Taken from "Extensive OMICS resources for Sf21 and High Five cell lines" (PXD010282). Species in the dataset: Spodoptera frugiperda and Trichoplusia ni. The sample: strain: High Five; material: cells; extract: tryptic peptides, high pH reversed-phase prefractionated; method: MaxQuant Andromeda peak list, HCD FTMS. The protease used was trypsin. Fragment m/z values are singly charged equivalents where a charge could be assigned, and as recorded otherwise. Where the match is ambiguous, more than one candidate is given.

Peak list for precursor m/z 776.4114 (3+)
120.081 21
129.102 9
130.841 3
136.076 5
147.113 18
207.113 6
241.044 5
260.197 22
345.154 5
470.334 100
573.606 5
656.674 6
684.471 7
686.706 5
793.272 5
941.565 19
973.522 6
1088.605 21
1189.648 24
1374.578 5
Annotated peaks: 147.113 = y1 +K | 260.197 = y2 +L | 1088.605 = y11 | 1189.648 = y12 +T | 129.102 = y1-H2O
Suggested sequence: KINGNVDGKPDTVSKDGADVGLK (low, 60%)
Observed mass: 2326.212 Da